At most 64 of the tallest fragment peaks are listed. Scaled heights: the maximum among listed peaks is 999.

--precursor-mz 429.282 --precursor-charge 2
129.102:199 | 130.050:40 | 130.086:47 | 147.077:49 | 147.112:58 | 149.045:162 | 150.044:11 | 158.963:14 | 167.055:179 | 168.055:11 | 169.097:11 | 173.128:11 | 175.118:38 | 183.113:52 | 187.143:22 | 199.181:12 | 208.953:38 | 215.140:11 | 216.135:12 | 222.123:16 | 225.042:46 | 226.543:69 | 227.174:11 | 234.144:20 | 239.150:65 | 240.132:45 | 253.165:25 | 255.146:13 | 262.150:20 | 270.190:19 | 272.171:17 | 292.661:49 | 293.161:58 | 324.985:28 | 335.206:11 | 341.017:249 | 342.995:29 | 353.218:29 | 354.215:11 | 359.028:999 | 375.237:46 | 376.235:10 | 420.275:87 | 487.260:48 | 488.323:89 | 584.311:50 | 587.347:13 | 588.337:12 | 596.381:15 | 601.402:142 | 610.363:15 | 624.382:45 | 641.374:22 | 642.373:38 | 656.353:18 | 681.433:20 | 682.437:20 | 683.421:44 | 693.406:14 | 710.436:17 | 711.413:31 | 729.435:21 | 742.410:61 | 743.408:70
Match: QKIIISR
Posterior probability: 90%
Also possible: none close
Monoisotopic mass: 856.5494 Da; Backbone bonds with an ion: 5 of 6; Residues the ladder does not order: Q1-K2
Annotated peaks:
175.118,y1
262.150,y2
375.237,y3
488.323,y4
601.402,y5
239.150,b2-H2O
240.132,b2-NH3
353.218,b3-NH3
420.275,prec-H2O^2

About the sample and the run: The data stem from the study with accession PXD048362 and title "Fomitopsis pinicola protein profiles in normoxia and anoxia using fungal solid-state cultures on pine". Material from Fomitopsis pinicola was analysed. The peptides come from proteins digested with trypsin. Instrument for these spectra: Orbitrap Exploris 480.